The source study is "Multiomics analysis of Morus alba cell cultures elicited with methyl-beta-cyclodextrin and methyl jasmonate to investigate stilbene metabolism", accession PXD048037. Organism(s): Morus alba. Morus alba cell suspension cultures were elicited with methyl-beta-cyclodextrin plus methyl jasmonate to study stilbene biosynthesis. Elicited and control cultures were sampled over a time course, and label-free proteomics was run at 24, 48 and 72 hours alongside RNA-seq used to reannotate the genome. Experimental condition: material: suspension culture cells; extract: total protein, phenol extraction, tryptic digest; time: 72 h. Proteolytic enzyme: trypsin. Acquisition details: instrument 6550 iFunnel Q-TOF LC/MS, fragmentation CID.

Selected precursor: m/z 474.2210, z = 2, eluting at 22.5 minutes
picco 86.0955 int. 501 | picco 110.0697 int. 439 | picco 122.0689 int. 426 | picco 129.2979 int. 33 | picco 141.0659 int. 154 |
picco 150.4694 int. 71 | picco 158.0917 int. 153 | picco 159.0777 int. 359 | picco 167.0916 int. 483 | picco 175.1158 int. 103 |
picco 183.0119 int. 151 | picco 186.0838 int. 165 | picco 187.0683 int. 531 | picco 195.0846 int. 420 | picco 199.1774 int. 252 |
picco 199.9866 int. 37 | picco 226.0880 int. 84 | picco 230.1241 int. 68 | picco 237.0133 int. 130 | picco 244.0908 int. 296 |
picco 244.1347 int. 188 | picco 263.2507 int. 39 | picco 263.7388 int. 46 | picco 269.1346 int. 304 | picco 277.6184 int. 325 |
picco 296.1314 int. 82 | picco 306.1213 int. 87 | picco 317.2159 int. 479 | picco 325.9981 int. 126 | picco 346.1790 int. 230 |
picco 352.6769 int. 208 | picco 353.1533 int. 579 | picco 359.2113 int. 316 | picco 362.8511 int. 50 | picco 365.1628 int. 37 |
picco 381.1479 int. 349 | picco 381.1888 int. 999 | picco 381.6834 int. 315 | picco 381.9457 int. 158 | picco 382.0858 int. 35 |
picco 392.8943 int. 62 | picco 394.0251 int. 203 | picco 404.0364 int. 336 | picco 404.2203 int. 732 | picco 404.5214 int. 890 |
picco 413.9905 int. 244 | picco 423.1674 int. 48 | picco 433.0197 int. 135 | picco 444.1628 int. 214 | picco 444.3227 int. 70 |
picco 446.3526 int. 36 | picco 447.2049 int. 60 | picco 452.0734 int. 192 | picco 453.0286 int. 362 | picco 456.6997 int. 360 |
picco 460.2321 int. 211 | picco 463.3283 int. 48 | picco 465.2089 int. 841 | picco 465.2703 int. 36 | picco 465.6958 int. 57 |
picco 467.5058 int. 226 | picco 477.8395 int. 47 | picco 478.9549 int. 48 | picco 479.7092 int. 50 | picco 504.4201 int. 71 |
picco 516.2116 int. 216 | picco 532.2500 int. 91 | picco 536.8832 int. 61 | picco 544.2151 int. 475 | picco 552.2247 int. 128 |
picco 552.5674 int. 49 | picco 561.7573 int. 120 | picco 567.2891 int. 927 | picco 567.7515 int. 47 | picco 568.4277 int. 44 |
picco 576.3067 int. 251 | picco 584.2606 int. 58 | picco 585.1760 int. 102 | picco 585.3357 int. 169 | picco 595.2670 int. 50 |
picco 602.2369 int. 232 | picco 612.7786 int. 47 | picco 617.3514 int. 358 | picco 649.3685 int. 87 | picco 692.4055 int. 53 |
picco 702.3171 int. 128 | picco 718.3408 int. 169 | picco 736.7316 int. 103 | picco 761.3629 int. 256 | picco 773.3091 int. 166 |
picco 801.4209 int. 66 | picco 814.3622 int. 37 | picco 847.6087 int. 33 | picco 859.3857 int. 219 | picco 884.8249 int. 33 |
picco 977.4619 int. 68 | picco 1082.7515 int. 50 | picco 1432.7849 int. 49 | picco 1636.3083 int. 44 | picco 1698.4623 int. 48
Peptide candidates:
1) GEGHYGTAR (strong, 95%)
Modified residues: none | Molecular formula: C39H58N14O14 | Monoisotopic mass: 946.4257 Da | Bond coverage: 5 of 8 | Source protein: ATP synthase subunit beta (L484_025862, W9R2H6) | Observed mass: 946.427 Da | Termini: one end was not made by the enzyme
Annotation:
- y1+ +R, 175.1158
- y4+ +GTA, 404.2203
- y5+ +Y, 567.2891
- y6++ +H, 352.6769
- y7+ +G, 761.3629
- y7++, 381.1888
- b2+ +GE, 187.0683
- b3+ +G, 244.0908
- b4+ +H, 381.1479
- b5+ +Y, 544.2151
- b8+ +GTA, 773.3091
- y1-NH3+, 158.0917
- a2+, 159.0777
- a4+, 353.1533
- prec-H2O++, 465.2089
- prec-NH3++, 465.6958
- imm. H, 110.0697